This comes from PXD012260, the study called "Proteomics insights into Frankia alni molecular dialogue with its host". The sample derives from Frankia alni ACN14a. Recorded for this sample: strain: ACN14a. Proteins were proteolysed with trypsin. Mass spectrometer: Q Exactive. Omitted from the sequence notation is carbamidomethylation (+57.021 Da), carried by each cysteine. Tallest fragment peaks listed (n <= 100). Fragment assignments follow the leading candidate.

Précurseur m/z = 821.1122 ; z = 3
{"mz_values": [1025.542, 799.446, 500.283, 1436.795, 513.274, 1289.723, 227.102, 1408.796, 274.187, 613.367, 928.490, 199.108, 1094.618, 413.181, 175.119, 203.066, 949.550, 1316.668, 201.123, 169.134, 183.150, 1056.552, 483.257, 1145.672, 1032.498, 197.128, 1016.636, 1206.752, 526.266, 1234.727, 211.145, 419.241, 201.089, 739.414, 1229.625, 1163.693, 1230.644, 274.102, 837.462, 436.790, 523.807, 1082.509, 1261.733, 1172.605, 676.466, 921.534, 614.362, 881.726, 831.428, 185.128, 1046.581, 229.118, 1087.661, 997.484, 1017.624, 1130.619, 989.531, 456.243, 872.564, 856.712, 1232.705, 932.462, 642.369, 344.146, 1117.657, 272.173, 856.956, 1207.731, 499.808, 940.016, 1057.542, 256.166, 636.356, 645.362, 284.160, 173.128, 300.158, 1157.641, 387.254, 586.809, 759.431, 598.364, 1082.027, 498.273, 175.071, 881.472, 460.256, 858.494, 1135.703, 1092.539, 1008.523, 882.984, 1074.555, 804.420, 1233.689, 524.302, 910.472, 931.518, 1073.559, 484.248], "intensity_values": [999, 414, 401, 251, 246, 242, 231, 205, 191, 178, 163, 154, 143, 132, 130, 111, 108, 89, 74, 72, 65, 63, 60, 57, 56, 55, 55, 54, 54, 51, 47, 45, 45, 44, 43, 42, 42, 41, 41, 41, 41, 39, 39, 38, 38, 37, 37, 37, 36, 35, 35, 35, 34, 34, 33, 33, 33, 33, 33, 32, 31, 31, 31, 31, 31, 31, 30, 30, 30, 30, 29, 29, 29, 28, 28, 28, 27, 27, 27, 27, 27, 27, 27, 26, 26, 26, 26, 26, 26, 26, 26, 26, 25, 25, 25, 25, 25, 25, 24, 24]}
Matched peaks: 1025.542 y8+; 799.446 y6+; 500.283 y4+; 1436.795 b14+; 513.274 y8++; 1289.723 b13+; 227.102 internal-PE; 1408.796 a14+; 274.187 y2+; 613.367 y5+; 928.490 y7+; 199.108 internal-PE-CO; 1094.618 y19++; 413.181 internal-PEW; 175.119 y1+; 203.066 b2+; 949.550 b9+; 1316.668 y11+; 201.123 internal-EV-CO; 169.134 internal-PV-CO; 183.150 internal-PI-CO; 483.257 y4-NH3+; 1145.672 b11+; 197.128 internal-PV; 526.266 internal-PEWL; 211.145 internal-PI; 739.414 b7+; 1229.625 y10+; 274.102 b3+; 523.807 b10++; 1261.733 a13+; 1172.605 y9+; 229.118 internal-EV; 456.243 a5+; 1232.705 b12+; 940.016 y16++; 636.356 b13-H2O++; 645.362 b13++; 284.160 internal-PVS; 586.809 y9++; 175.071 a2+; 1008.523 y8-NH3+; 910.472 y7-H2O+; 484.248 b5+
Proposed peptide: SDAPIVRPLPVSGFPEWLPEVR
Confidence: very high
Mods: none
Monoisotopic mass: 2460.3165 Da
Share of listed intensity explained: 74%
Protein match: Histidine--tRNA ligase (hisS, Q0RDU0)
Residues: 2-23
Stretches of unproven order: S1-D2, P4-I5, P8-L9, P19-E20